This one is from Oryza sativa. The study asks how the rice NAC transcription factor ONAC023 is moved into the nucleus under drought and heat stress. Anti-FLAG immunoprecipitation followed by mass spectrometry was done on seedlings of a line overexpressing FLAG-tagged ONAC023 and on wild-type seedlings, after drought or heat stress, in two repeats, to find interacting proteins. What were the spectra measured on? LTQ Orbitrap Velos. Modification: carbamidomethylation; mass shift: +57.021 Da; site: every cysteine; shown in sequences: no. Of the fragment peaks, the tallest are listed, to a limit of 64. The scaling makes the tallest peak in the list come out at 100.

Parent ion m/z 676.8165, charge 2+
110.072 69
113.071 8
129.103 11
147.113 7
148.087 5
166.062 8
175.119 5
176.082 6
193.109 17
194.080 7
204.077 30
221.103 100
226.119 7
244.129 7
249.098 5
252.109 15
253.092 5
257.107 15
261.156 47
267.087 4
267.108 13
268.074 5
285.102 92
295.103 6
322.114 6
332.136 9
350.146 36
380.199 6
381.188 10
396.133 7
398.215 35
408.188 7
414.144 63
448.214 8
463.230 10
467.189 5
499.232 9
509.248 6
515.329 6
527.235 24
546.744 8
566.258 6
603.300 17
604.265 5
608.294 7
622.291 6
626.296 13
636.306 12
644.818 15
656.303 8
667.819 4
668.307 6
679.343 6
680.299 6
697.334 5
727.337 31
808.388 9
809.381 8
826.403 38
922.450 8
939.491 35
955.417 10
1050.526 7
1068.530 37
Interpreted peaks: 147.113 y1 +K; 261.156 y2 +N; 398.215 y3 +H; 656.303 y5 +EE; 727.337 y6 +A; 939.491 y8 +IV; 1068.530 y9 +E; 603.300 y10^2 +H; 285.102 b2 +M[Oxidation]H; 414.144 b3 +E; 626.296 b5 +IV; 697.334 b6 +A; 955.417 b8 +EE; 546.744 b9^2 +H; 129.103 y1-H2O; 244.129 y2-NH3; 380.199 y3-H2O; 381.188 y3-NH3; 509.248 y4-H2O; 809.381 y7-NH3; 1050.526 y9-H2O; 221.103 b2-CH4SO; 350.146 b3-CH4SO; 396.133 b3-H2O; 463.230 b4-CH4SO; 257.107 a2; 644.818 parent-CH4SO^2; 668.307 parent-NH3^2; 249.098 internal HE-H2O; 252.109 internal HN; 267.108 internal HE; 467.189 internal AEEH; 110.072 H immonium
Proposed sequence: M[Oxidation]HEIVAEEHNK, confident, 99%
Modifications: oxidation on M1
Theoretical neutral mass: 1351.6190 Da
Precursor mass error: -0.4 ppm
Matched intensity: 73%
Neutral mass: 1351.618 Da